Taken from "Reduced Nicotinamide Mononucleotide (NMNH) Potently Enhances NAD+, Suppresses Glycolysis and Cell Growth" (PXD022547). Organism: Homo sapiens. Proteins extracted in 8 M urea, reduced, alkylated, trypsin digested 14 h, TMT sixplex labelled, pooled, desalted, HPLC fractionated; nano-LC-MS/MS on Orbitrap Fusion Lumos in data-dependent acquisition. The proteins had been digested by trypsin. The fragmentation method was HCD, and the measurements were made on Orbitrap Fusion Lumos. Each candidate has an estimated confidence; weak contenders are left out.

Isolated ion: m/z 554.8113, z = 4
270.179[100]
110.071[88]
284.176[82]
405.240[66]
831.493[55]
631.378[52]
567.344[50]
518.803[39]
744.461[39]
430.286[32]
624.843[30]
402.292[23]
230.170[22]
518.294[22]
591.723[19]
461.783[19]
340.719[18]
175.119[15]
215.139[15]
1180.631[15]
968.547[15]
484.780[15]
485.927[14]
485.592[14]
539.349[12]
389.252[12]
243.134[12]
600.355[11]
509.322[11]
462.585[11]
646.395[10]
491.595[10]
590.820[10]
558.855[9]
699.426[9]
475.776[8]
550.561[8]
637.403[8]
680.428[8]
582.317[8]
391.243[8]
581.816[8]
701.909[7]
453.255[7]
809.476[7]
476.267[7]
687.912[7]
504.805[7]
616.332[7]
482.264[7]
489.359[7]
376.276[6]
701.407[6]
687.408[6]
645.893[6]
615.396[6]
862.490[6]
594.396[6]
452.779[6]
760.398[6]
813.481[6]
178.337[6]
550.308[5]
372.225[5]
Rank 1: [TMT6plex]-K[Lactyl]HLEINPDHSIIETLR
Posterior probability: 0.75
Neutral mass: 2215.216 Da
Explained peaks: 110.071 is H immonium | 284.176 is b2++ | 405.240 is b4++ | 831.493 is y7 | 631.378 is y5 | 567.344 is b2 | 518.803 is b6++ | 744.461 is y6 | 430.286 is b1 | 624.843 is b8++ | 402.292 is a1 | 230.170 is whole tag | 518.294 is y4 | 461.783 is b5++ | 340.719 is b3++ | 175.119 is y1 | 215.139 is int TL | 1180.631 is y10 | 968.547 is y8 | 484.780 is y8++ | 539.349 is a2 | 389.252 is y3 | 243.134 is int LE | 462.585 is b9+++ | 491.595 is b10+++ | 590.820 is y10++ | 475.776 is y8-H2O++ | 550.561 is p-H2O++++ iso1 | 680.428 is b3 | 582.317 is y10-H2O++ iso1 | 581.816 is y10-H2O++ | 809.476 is b4 | 476.267 is y8-NH3++ | 616.332 is b8-NH3++ | 452.779 is b5-H2O++ | 760.398 is y13-NH3++ | 813.481 is y7-H2O | 550.308 is p-H2O++++ | 372.225 is y3-NH3